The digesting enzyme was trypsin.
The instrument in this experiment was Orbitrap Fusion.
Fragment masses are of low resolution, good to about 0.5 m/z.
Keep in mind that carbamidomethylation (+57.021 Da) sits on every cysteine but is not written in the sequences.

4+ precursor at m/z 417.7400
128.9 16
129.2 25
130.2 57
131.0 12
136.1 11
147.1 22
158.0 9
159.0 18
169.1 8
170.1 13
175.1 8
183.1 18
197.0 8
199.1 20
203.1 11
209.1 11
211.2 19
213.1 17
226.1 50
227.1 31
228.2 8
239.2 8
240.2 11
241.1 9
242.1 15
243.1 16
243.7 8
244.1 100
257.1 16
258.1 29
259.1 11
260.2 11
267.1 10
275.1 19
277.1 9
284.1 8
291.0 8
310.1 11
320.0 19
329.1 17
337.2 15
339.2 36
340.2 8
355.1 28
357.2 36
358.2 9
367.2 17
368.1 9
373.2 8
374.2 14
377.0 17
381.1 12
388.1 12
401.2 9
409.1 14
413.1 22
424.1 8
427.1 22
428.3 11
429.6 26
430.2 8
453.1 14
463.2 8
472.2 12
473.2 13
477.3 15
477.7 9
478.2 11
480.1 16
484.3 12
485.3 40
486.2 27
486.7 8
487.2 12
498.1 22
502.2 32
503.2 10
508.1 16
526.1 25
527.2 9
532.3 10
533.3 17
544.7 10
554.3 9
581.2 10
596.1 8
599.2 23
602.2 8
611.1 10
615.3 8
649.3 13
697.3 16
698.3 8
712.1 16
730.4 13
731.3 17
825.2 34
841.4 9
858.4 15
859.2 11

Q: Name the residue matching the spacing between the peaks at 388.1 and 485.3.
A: They sit 97.2 apart, and that matches proline (P) (residue mass 97.1).

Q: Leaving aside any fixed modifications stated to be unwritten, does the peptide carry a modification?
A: No, none.

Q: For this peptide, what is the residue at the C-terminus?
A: Lysine, i.e. K.

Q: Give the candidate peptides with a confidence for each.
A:
#1 KPEFLDKLPDPLQK - very strong

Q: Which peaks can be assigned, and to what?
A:
b2	226.1
y4	485.3
b9^3	357.2
b4	502.2
y2-NH3	258.1
b3	355.1
y1	147.1
y2	275.1
y2-H2O	257.1
y6	697.3
b7	858.4
b3-H2O	337.2
b6	730.4
y3	388.1
b2-NH3	209.1
b4+i	503.2
y6+i	698.3
b5	615.3

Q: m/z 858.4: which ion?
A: m/z 858.4 is labelled b7, which refers to the first 7 residues (KPEFLDK), charge 1+.

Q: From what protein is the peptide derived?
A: Glycine amidinotransferase (Tery_3130, Q10ZR4), residues 272 to 285.